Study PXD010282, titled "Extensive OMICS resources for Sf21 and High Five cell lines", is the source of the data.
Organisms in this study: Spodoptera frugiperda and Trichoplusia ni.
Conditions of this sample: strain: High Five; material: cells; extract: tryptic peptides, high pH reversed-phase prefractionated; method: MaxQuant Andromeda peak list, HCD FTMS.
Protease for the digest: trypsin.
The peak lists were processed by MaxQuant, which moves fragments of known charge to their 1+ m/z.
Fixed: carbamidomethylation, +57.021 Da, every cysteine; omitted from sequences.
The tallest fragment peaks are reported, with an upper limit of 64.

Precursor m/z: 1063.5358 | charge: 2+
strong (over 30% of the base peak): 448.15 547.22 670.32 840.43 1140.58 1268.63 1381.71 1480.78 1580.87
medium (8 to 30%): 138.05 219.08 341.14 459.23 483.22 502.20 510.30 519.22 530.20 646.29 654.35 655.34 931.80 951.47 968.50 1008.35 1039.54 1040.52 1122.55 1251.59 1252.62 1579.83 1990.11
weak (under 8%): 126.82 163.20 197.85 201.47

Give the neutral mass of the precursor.
A neutral mass of 2125.057 Da follows from (m/z − 1.00728) × 2.

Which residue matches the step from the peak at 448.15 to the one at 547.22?
Observed 99.07, residue mass 99.07, matched to valine (V).

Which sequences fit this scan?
{"AM[Oxidation]NDVVVLQTAQGLCSYLK": 0.90, "AM[Oxidation]NDVVVLQTAQGLCSYIK": 0.05}
The sequence fits with Ile and with Leu.

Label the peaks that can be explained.
219.08: b2, 448.15: b4, 483.22: b5-CH4SO, 510.30: y4, 519.22: a5, 530.20: b5-NH3, 547.22: b5, 646.29: b6, 670.32: y5, 840.43: y7, 951.47: y8-NH3, 968.50: y8, 1039.54: y9, 1122.55: y10-H2O, 1140.58: y10, 1251.59: y11-NH3, 1268.63: y11, 1381.71: y12, 1480.78: y13, 1579.83: y14

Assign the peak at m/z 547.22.
The signal at m/z 547.22 is annotated b5: the first 5 residues (AMNDV), charge 1+.

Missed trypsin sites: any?
There are none.

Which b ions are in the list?
b2, b4, b5 and b6.